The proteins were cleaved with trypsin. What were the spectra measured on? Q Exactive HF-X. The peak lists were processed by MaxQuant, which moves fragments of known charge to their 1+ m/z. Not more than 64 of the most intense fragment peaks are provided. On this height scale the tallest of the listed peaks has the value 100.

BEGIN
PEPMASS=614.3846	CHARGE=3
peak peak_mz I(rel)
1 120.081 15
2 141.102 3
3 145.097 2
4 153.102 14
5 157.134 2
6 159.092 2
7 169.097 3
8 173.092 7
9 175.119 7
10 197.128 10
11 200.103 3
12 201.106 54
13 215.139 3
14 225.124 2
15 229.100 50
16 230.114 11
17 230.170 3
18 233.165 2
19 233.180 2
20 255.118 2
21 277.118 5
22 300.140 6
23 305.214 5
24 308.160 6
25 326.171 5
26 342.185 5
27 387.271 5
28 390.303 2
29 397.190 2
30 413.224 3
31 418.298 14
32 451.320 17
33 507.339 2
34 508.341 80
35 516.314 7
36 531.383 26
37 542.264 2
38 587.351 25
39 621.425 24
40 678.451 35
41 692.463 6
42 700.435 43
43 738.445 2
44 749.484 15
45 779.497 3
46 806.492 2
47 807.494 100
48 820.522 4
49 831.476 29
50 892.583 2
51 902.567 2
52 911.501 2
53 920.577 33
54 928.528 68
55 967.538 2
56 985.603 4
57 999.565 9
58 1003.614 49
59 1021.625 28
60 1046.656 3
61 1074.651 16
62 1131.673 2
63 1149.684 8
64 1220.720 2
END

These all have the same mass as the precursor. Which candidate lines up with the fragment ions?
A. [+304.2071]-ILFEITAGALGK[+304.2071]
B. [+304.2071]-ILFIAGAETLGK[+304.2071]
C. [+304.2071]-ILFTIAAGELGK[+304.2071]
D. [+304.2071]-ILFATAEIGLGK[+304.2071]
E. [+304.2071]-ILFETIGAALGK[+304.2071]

It's A: [+304.2071]-ILFEITAGALGK[+304.2071].

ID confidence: secure
Marked peaks: 807.494 -> b4 | 508.341 -> y2 | 1003.614 -> b6-H2O | 678.451 -> b3 | 920.577 -> b5 | 1021.625 -> b6 | 531.383 -> b2 | 621.425 -> y3 | 451.320 -> y1 | 1074.651 -> b7-H2O | 749.484 -> y5 | 120.081 -> imm F | 418.298 -> b1 | 230.114 -> internal-TAG | 197.128 -> internal-IT-H2O | 1149.684 -> b8 | 173.092 -> internal-TA | 692.463 -> y4 | 305.214 -> intact tag | 277.118 -> internal-FE | 820.522 -> y6 | 215.139 -> internal-IT | 779.497 -> a4 | 200.103 -> internal-AGA | 390.303 -> a1 | 145.097 -> internal-TA-CO | 892.583 -> a5 | 902.567 -> b5-H2O | 1131.673 -> b8-H2O | 1220.720 -> b9